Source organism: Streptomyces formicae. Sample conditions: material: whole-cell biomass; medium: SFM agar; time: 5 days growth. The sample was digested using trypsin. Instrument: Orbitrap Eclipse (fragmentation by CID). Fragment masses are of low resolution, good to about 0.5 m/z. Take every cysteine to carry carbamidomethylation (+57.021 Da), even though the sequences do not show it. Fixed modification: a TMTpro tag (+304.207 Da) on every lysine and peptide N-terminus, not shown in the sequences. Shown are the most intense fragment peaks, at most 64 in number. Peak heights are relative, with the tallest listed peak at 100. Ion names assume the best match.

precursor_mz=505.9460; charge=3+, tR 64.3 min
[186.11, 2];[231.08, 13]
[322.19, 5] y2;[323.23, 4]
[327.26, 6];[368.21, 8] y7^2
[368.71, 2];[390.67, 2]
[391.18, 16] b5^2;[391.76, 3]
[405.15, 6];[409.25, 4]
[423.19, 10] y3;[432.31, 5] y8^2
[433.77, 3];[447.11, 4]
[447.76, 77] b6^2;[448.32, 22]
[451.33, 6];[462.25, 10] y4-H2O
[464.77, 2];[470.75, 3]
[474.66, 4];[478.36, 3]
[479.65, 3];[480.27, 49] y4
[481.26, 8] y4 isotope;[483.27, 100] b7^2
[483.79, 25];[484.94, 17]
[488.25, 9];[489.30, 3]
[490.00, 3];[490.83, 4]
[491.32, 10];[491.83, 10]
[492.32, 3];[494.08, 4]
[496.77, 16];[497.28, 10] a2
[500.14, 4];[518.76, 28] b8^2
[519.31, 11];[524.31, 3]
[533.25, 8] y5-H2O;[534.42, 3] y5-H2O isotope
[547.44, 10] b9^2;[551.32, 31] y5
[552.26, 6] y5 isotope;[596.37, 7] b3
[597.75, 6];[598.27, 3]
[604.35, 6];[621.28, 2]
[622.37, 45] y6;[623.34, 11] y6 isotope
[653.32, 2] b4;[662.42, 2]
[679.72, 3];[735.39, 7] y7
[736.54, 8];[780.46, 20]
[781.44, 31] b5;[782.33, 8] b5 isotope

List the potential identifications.
GYAGQIAAGTFR (prob. 99%)

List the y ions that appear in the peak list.
y2, y3, y4, y5, y6, y7 and y8.

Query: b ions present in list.
b3, b4, b5, b6, b7, b8 and b9.

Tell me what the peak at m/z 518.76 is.
The peak at m/z 518.76 is b8^2: the first 8 residues (GYAGQIAA), charge 2+.

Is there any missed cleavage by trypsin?
The peptide contains none.